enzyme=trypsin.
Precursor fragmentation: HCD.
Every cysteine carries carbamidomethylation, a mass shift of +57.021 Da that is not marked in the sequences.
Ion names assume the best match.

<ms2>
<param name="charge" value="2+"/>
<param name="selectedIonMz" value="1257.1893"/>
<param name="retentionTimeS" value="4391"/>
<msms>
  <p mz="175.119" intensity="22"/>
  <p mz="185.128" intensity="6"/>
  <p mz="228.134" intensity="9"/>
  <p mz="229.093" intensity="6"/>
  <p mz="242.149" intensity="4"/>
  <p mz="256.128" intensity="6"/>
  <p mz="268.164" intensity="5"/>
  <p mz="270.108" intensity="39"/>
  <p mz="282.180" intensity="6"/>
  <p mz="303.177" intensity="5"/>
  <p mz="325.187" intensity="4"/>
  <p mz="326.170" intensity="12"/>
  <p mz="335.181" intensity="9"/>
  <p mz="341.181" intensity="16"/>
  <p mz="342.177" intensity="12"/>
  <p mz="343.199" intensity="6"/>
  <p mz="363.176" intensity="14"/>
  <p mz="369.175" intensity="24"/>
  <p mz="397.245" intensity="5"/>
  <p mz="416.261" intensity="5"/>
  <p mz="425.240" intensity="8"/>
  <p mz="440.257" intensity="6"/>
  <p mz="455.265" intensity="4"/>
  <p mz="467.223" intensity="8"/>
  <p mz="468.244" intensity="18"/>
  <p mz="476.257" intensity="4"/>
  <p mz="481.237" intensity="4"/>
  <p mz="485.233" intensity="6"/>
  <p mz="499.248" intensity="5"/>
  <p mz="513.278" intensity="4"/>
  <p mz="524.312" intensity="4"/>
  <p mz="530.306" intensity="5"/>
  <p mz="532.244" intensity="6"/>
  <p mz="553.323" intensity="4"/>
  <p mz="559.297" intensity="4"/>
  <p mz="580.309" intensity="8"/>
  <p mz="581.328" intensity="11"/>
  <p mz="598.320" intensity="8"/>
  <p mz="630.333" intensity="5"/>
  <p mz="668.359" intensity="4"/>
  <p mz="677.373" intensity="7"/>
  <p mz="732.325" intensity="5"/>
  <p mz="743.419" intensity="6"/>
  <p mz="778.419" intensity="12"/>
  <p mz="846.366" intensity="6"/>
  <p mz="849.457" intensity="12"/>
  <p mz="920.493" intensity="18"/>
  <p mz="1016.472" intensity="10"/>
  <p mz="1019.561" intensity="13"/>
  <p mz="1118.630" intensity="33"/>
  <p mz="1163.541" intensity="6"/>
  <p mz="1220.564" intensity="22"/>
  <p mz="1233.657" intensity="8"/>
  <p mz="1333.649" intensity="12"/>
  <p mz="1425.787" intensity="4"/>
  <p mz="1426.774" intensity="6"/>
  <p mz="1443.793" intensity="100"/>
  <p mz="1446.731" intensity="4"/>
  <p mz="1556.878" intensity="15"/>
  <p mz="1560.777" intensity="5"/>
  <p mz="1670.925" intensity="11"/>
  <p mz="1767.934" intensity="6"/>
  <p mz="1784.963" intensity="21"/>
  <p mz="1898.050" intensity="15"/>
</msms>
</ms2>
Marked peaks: 175.119 is y1 | 303.177 is y2 | 416.261 is y3 | 530.306 is y4 | 677.373 is y5 | 778.419 is y6 | 849.457 is y7 | 920.493 is y8 | 1019.561 is y9 | 1118.630 is y10 | 1233.657 is y11 | 1443.793 is y13 | 1556.878 is y14 | 1670.925 is y15 | 1784.963 is y16 | 1898.050 is y17 | 185.128 is b2 | 242.149 is b3 | 343.199 is b4 | 513.278 is y4-NH3 | 1425.787 is y13-H2O | 1426.774 is y13-NH3 | 1767.934 is y16-NH3 | 325.187 is b4-H2O | 499.248 is b6-H2O | 598.320 is b7-H2O | 228.134 is int(IN) | 229.093 is int(NN) | 326.170 is int(PLD) | 342.177 is int(INN) | 425.240 is int(PLDV)
Top hit: LAGTSSVINNLPLDVVAATFNLQR (0.99)
Theoretical neutral mass: 2512.3649 Da | Error: -0.4 ppm | Intensity explained: 58% | Cleavages seen: 19 of 23 | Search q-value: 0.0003 | Neutral mass: 2512.364 Da | Order not shown by the fragments: L1-A2, S5-V7, P12-L13
Probable second peptide in the scan: LSPGDVVIIPAGHPVAITASSNLNLLGFGINAENNER, charge 3, m/z 1257.33; its peaks: 532.244 is y4 | 668.359 is b7 | 732.325 is y6 | 846.366 is y7 | 1016.472 is y9 | 1163.541 is y10 | 1220.564 is y11 | 1333.649 is y12 | 1446.731 is y13 | 1560.777 is y14